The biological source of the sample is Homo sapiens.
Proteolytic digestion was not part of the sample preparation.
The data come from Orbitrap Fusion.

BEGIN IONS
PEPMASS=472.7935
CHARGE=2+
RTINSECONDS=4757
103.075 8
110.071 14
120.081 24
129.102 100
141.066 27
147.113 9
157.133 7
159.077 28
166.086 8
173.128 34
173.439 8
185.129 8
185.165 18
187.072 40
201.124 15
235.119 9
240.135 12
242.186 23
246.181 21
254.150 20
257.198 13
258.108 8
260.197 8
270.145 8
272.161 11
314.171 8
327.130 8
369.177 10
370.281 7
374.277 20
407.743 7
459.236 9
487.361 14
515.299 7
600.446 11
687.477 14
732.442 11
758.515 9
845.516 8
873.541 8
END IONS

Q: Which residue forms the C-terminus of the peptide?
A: That is valine (V).

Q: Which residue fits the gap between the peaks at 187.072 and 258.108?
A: They sit 71.036 apart, and that matches alanine (A) (residue mass 71.037).

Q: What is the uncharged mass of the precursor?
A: 943.572 Da, calculated as (m/z − 1.00728) × 2.

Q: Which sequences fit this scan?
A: ADASLLKKV, probability 0.99

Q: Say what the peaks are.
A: 159.08 (a2+), 187.07 (b2+), 246.18 (y2+), 254.15 (internal ASL-H2O), 258.11 (b3+), 272.16 (internal ASL), 327.13 (b4-H2O+), 370.28 (internal LKK), 374.28 (y3+), 487.36 (y4+), 600.45 (y5+), 687.48 (y6+), 758.52 (y7+), 873.54 (y8+)